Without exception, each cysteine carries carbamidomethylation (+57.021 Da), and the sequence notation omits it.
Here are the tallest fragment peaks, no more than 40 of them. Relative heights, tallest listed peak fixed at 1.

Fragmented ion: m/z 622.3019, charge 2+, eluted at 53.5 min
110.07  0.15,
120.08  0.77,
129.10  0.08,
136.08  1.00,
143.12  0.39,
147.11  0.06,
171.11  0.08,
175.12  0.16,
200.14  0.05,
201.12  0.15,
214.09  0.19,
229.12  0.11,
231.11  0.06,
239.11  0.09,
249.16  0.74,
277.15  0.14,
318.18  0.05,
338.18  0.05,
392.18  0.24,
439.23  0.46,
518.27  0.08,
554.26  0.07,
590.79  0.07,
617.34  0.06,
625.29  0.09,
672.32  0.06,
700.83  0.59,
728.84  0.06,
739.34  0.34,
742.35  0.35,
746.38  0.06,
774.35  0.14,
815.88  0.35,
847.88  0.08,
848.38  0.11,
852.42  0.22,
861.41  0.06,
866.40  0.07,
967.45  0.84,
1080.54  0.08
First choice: YIDINADYRT
Confidence: 0.99
Mass error: +0.9 ppm; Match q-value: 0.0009; Neutral mass: 1242.589 Da; Residues whose order the peaks leave open: Y8-T10
Assignments: 136.08 (imm. Y); 201.12 (internal-ID-CO); 229.12 (internal-ID); 249.16 (a2); 277.15 (b2); 392.18 (b3); 439.23 (y3); 554.26 (y4); 625.29 (y5); 739.34 (y6); 852.42 (y7); 967.45 (y8); 1080.54 (y9)
Likely also present: GLFM[+15.9949]GYYRDEVNTQR, 3+, precursor 622.29. Ions: 171.11 (b2); 175.12 (y1); 318.18 (b3); 518.27 (y4); 617.34 (y5); 746.38 (y6); 861.41 (y7)

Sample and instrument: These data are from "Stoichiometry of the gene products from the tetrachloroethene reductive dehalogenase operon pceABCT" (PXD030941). Sample from Dehalobacter restrictus. Cleavage enzyme: trypsin. Fragmentation: HCD; instrument: Orbitrap Exploris 480.